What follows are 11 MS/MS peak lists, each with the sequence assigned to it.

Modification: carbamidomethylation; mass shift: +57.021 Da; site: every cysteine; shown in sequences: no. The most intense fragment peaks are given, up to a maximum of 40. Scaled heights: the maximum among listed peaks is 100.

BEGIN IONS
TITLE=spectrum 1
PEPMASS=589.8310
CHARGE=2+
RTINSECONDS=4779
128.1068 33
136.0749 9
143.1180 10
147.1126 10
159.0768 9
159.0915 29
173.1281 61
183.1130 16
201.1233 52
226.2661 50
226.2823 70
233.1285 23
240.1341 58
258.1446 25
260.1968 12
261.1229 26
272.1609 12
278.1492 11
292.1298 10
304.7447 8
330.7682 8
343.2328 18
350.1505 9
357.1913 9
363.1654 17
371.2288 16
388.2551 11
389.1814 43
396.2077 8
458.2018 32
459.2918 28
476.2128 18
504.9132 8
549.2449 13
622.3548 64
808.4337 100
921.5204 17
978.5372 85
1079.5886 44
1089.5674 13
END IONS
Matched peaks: 147.1126 [y1], 260.1968 [y2], 388.2551 [y3], 459.2918 [y4], 622.3548 [y5], 808.4337 [y6], 921.5204 [y7], 978.5372 [y8], 1079.5886 [y9], 201.1233 [b2], 258.1446 [b3], 371.2288 [b4], 396.2077 [y6-NH3++], 183.1130 [b2-H2O], 240.1341 [b3-H2O], 173.1281 [a2], 343.2328 [a4], 159.0768 [int(TG)], 272.1609 [int(TGL)], 350.1505 [int(WY)], 357.1913 [int(GLW)], 363.1654 [int(YAQ)], 549.2449 [int(WYAQ)], 136.0749 [imm. Y], 159.0915 [imm. W]
Possible sequences:
#1 VTGLWYAQLK (prob. 99%)
Cleavages seen: 9 of 9 | Order not shown by the fragments: none

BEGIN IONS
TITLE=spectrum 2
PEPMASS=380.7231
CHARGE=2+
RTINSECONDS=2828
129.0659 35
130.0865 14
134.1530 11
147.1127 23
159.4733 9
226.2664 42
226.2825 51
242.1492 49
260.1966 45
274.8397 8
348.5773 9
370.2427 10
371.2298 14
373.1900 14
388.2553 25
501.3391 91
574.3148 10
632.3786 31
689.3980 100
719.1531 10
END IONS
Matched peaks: 147.1127 [y1], 260.1966 [y2], 388.2553 [y3], 501.3391 [y4], 632.3786 [y5], 689.3980 [y6], 129.0659 [b2], 373.1900 [b4], 130.0865 [y1-NH3], 370.2427 [y3-H2O], 371.2298 [y3-NH3], 242.1492 [int(LQ)]
Possible sequences:
#1 AGMLQLK (prob. 99%)
Cleavages seen: 6 of 6 | From protein: Phosphoserine aminotransferase (CHLRE_07g331550v5, A8IH03) | Order not shown by the fragments: none

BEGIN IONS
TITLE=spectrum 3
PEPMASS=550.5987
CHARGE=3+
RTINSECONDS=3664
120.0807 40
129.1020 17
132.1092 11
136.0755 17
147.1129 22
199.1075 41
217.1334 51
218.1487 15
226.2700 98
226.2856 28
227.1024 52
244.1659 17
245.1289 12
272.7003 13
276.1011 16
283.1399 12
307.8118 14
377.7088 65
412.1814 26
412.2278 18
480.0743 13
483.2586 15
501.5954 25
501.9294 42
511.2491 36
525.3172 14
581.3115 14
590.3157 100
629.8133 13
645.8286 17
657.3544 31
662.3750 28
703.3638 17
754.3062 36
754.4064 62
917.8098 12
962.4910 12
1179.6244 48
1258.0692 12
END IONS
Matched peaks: 147.1129 [y1], 244.1659 [y2], 657.3544 [y6], 754.4064 [y7], 377.7088 [y7++], 276.1011 [b2], 754.3062 [b6], 129.1020 [y1-H2O], 283.1399 [int(PGQ)], 412.1814 [int(PGQE)], 511.2491 [int(PGQEV)], 136.0755 [imm. Y]
Possible sequences:
#1 M[Oxidation]QSYLDAAPGQEVPK (prob. 90%)
Cleavages seen: 6 of 14 | From protein: Chlorophyll a-b binding protein, chloroplastic (CHLRE_10g454734v5, A0A2K3DBG0) | Order not shown by the fragments: M1-Q2, S3-D6, G10-V13

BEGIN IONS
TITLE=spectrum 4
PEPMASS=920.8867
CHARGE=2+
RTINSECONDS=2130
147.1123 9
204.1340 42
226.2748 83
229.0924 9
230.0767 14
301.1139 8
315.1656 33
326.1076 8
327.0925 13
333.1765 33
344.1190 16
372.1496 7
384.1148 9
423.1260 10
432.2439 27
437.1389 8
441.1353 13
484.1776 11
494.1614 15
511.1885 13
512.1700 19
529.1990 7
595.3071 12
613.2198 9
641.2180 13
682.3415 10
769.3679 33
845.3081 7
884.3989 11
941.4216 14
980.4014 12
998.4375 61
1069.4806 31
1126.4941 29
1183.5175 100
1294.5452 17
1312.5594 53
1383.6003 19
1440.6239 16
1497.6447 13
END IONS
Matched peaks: 147.1123 [y1], 204.1340 [y2], 333.1765 [y3], 432.2439 [y4], 595.3071 [y5], 682.3415 [y6], 769.3679 [y7], 884.3989 [y8], 941.4216 [y9], 998.4375 [y10], 1069.4806 [y11], 1126.4941 [y12], 1183.5175 [y13], 1312.5594 [y14], 1383.6003 [y15], 1440.6239 [y16], 1497.6447 [y17], 229.0924 [b3], 344.1190 [b4], 529.1990 [b7], 315.1656 [y3-H2O], 1294.5452 [y14-H2O], 326.1076 [b4-H2O], 327.0925 [b4-NH3], 384.1148 [b5-NH3], 441.1353 [b6-NH3], 511.1885 [b7-H2O], 512.1700 [b7-NH3], 641.2180 [b8-NH3], 230.0767 [int(ND)], 301.1139 [int(DGGA)]
Possible sequences:
#1 GGNDGGAEGGAGGDSSYVEGK (prob. 99%)
Cleavages seen: 18 of 20 | From protein: Uncharacterized protein (CHLRE_10g428200v5, A8IBU6) | Order not shown by the fragments: G1-N3

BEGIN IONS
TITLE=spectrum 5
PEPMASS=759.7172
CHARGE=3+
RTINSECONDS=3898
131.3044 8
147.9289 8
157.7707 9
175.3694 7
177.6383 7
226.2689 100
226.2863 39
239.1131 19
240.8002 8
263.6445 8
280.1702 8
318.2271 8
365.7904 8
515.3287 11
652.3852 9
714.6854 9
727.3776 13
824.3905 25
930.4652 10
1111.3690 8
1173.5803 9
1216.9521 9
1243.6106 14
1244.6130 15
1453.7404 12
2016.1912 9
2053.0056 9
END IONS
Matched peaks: 515.3287 [y5], 652.3852 [y6], 930.4652 [y8], 1243.6106 [y11], 1453.7404 [y13], 727.3776 [y13++], 239.1131 [b2], 824.3905 [b8], 1244.6130 [y11 isotope]
Possible sequences:
#1 THGALTENPLANQDYHALGVR (prob. 90%)
Cleavages seen: 6 of 20 | From protein: Uncharacterized protein (CHLRE_01g024150v5, A8HQ14) | Order not shown by the fragments: T1-H2, G3-N8, P9-L10, A11-Q13, D14-Y15, A17-R21

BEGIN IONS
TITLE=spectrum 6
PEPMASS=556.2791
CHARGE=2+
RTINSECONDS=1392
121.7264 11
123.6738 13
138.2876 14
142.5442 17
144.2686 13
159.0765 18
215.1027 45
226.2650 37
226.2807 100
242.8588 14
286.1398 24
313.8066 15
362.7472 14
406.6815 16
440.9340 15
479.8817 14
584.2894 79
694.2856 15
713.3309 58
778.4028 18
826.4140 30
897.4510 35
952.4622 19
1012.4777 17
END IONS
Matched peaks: 584.2894 [y5], 713.3309 [y6], 826.4140 [y7], 897.4510 [y8], 1012.4777 [y9], 215.1027 [b2], 286.1398 [b3]
Possible sequences:
#1 VDALEGQHSR (prob. 99%)
Cleavages seen: 5 of 9 | From protein: Uncharacterized protein (CHLRE_18g749797v5, A0A2K3CNK3) | Order not shown by the fragments: G6-R10

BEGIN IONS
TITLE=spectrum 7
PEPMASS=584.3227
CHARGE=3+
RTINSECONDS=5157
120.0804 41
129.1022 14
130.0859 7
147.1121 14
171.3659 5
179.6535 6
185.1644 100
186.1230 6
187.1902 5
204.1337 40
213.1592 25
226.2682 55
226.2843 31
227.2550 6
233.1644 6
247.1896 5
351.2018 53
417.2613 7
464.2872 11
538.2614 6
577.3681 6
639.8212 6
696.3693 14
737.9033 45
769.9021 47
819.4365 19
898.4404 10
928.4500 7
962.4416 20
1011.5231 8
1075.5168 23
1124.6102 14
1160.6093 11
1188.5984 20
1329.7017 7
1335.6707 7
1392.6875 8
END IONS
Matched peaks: 147.1121 [y1], 204.1337 [y2], 351.2018 [y3], 464.2872 [y4], 577.3681 [y5], 639.8212 [y11++], 696.3693 [y12++], 769.9021 [y13++], 819.4365 [y14++], 213.1592 [b2], 129.1022 [y1-H2O], 130.0859 [y1-NH3], 186.1230 [y2-H2O], 737.9033 [y13-CH4SO++], 185.1644 [a2], 417.2613 [int(FIR)], 120.0804 [imm. F]
Possible sequences:
#1 IVFIRPGM[Oxidation]EDLIFGK (prob. 99%)
Cleavages seen: 9 of 14 | From protein: Large ribosomal subunit protein bL28c (CHLRE_06g265800v5, A8HWS8) | Order not shown by the fragments: R5-D10

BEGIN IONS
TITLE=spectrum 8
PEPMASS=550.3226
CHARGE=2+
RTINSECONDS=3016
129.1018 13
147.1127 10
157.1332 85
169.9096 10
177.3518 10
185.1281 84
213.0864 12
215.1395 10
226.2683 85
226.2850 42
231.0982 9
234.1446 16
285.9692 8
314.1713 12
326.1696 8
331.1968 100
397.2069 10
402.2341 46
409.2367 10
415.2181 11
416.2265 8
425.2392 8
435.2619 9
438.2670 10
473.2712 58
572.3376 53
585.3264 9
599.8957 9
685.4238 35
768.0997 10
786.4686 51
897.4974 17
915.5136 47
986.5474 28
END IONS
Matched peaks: 147.1127 [y1], 234.1446 [y2], 331.1968 [y3], 402.2341 [y4], 473.2712 [y5], 572.3376 [y6], 685.4238 [y7], 786.4686 [y8], 915.5136 [y9], 986.5474 [y10], 185.1281 [b2], 314.1713 [b3], 415.2181 [b4], 129.1018 [y1-H2O], 897.4974 [y9-H2O], 397.2069 [b4-H2O], 157.1332 [a2], 213.0864 [int(ET-H2O)], 215.1395 [int(TL)], 231.0982 [int(ET)]
Possible sequences:
#1 LAETLVAAPSK (prob. 99%)
Cleavages seen: 10 of 10 | From protein: Uncharacterized protein (CHLRE_12g494750v5, A8JDN4) | Order not shown by the fragments: none

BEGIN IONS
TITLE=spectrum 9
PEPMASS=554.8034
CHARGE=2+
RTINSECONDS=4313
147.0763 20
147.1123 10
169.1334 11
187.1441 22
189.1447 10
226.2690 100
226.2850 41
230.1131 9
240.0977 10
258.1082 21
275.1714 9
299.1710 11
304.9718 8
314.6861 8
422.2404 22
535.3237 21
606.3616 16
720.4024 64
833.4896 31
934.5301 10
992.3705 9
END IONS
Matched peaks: 147.1123 [y1], 275.1714 [y3], 422.2404 [y4], 535.3237 [y5], 606.3616 [y6], 720.4024 [y7], 833.4896 [y8], 934.5301 [y9], 258.1082 [b3-H2O], 147.0763 [a2], 299.1710 [int(INA)]
Possible sequences:
#1 SSTINALFGAK (prob. 99%)
Cleavages seen: 8 of 10 | From protein: CP-type G domain-containing protein (CHLRE_16g680944v5, A0A2K3CU15) | Order not shown by the fragments: G9-A10

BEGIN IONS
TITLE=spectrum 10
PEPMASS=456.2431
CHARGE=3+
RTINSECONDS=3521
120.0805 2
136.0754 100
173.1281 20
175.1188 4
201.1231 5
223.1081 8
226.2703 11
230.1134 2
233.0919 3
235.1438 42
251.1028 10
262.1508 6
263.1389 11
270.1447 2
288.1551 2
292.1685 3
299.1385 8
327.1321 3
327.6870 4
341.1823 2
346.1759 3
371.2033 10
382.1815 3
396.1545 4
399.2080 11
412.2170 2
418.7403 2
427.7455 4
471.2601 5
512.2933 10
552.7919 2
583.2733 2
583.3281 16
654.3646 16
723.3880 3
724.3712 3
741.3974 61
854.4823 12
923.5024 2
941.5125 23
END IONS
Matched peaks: 175.1188 [y1], 262.1508 [y2], 399.2080 [y3], 512.2933 [y4], 583.3281 [y5], 292.1685 [y5++], 654.3646 [y6], 327.6870 [y6++], 741.3974 [y7], 371.2033 [y7++], 854.4823 [y8], 427.7455 [y8++], 941.5125 [y9], 471.2601 [y9++], 552.7919 [y10++], 263.1389 [b2], 382.1815 [y3-NH3], 723.3880 [y7-H2O], 724.3712 [y7-NH3], 418.7403 [y8-H2O++], 923.5024 [y9-H2O], 235.1438 [a2], 173.1281 [int(SI-CO)], 201.1231 [int(SI)], 223.1081 [int(YS-CO)], 230.1134 [int(SAA)], 233.0919 [int(YS-H2O)], 251.1028 [int(YS)], 270.1447 [int(SIS-H2O)], 288.1551 [int(SIS)], 299.1385 [int(YY-CO)], 327.1321 [int(YY)], 136.0754 [imm. Y]
Possible sequences:
#1 VYYSISAAIHSR (prob. 99%)
Cleavages seen: 10 of 11 | From protein: 40S ribosomal protein S26 (CHLRE_16g682300v5, A0A2K3CV04) | Order not shown by the fragments: V1-Y2

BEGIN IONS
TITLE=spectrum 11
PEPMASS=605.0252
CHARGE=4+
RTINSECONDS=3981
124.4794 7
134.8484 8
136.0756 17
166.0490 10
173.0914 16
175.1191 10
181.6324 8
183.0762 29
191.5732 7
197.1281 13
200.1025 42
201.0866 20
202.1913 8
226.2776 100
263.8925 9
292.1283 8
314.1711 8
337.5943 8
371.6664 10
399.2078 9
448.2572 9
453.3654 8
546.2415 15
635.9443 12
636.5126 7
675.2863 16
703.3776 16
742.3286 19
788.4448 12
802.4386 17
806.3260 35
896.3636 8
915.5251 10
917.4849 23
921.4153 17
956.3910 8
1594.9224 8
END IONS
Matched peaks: 175.1191 [y1], 399.2078 [y3], 546.2415 [y4], 675.2863 [y5], 806.3260 [y6], 896.3636 [y15++], 200.1025 [b2], 742.3286 [y6-CH4SO], 183.0762 [b2-NH3], 314.1711 [int(AEL)]
Possible sequences:
#1 AQAELLNWHGSGM[Oxidation]SIMEM[Oxidation]SHR (prob. 90%)
Cleavages seen: 7 of 20 | From protein: Phosphoserine aminotransferase (CHLRE_07g331550v5, A8IH03) | Order not shown by the fragments: A1-Q2, A3-L6, N7-I15, S19-H20

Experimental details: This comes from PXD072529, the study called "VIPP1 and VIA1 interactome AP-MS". Species in the dataset: Synechocystis sp. PCC 6803 and Chlamydomonas reinhardtii. The study identifies interaction partners of the chloroplast protein VIA1 and the thylakoid remodelling factor VIPP1, using FLAG and anti-VIPP1 co-immunoprecipitation with mass spectrometry in Chlamydomonas reinhardtii under standard and high light, in wild type and via1 backgrounds, with bead-only or untagged controls. A FLAG IP of a tagged VIA1 ortholog in Synechocystis sp. PCC 6803 tests conservation. Sample conditions: extract: co-immunoprecipitation eluate, in-gel trypsin digest. The sample was digested using trypsin. The method of fragmentation was HCD.